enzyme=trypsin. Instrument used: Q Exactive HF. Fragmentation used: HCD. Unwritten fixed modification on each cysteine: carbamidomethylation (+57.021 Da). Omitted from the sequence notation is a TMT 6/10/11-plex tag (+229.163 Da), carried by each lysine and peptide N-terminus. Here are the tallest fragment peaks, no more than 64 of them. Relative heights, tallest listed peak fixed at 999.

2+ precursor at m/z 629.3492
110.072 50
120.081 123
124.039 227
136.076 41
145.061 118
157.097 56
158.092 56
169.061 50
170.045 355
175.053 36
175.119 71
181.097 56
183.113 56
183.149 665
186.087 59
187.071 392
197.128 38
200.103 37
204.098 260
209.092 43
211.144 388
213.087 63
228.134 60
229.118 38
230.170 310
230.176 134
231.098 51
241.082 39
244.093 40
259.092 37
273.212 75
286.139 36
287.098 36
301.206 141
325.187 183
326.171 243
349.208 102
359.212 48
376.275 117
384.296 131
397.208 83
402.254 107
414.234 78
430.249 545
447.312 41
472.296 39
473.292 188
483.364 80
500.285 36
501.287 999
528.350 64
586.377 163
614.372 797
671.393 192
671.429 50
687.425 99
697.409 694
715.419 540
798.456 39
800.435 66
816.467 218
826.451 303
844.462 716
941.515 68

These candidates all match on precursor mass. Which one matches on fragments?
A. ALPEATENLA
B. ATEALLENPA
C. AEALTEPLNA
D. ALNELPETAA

C
b and y ion matches: 2 for A, 3 for B, 9 for C and 1 for D.

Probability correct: 99%
Interpreted peaks:
  501.287 b(3)+
  614.372 b(4)+
  844.462 b(6)+
  697.409 b(5)-H2O+
  183.149 internal PL-CO
  430.249 b(2)+
  715.419 b(5)+
  187.071 y(2)-NH3+
  211.144 internal PL
  230.170 intact tag
  826.451 b(6)-H2O+
  204.098 y(2)+
  816.467 a(6)+
  473.292 a(3)+
  325.187 internal PLN
  586.377 a(4)+
  301.206 b(1)+
  402.254 a(2)+
  687.425 a(5)+
  397.208 y(4)-NH3+
  414.234 y(4)+
  273.212 a(1)+
  941.515 b(7)+
  213.087 internal TE-H2O
  228.134 internal LN
  186.087 y(2)-H2O+
  231.098 internal TE